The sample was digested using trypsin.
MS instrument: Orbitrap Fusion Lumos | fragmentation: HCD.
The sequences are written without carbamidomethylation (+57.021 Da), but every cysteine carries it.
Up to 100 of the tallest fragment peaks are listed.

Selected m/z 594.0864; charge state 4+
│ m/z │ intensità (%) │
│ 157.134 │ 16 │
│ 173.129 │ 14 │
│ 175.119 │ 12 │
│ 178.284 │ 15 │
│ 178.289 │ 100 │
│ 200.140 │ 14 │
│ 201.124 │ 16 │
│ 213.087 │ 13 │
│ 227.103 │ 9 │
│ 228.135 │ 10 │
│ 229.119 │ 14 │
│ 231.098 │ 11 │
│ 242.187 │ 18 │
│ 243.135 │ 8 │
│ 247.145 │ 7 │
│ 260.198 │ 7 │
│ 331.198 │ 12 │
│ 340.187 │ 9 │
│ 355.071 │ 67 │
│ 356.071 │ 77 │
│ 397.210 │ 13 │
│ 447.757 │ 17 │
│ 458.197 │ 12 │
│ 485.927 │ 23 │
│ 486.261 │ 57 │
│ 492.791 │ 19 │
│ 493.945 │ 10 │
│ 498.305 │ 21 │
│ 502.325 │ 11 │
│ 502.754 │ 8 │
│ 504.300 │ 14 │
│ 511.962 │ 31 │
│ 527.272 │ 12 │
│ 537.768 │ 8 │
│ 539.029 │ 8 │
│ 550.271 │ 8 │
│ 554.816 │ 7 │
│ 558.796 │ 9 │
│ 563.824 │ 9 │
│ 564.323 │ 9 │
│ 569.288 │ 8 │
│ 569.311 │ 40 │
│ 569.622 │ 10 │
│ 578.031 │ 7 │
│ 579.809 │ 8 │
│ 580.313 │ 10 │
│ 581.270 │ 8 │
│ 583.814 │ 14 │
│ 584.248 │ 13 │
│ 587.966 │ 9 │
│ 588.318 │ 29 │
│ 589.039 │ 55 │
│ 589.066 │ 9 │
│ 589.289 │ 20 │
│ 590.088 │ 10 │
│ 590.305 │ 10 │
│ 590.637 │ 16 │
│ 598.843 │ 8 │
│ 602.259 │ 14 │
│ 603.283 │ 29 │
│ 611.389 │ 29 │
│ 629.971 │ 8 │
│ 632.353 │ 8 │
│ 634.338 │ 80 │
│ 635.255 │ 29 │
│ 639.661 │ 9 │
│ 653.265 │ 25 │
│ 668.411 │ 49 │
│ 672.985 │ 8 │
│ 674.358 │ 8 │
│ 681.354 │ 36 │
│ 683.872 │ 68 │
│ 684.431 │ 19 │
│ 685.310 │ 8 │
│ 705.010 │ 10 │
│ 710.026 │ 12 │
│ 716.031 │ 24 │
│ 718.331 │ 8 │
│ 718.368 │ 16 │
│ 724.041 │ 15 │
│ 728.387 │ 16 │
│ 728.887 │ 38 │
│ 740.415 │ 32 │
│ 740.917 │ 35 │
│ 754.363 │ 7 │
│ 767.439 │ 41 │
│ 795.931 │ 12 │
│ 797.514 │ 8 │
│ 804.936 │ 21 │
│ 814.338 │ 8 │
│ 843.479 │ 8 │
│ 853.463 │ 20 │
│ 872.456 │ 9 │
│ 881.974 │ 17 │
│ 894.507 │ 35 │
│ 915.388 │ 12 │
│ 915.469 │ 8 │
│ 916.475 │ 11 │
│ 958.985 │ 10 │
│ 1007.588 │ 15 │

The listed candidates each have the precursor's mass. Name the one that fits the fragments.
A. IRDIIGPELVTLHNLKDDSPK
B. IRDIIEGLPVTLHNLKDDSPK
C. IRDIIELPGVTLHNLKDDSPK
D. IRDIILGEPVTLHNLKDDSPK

Candidate A, IRDIIGPELVTLHNLKDDSPK. Matched b and y ion counts: 20 for A, 12 for B, 12 for C and 12 for D.

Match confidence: 99%
Assigned peaks:
  634.34 y11(2+)
  683.87 y12(2+)
  668.41 b6
  569.31 y15(3+)
  740.92 y13(2+) M+1
  894.51 b8
  740.42 y13(2+)
  588.32 y16(3+)
  611.39 b5
  498.31 b4
  804.94 y14(2+)
  853.46 y15(2+)
  881.97 y16(2+)
  447.76 b8(2+)
  1007.59 b9
  504.30 b9(2+)
  583.81 y10(2+)
  397.21 internal IGPE
  527.27 y9(2+)
  795.93 y14-H2O(2+)
  331.20 y3
  916.48 y8
  493.95 y13(3+)
  340.19 internal PEL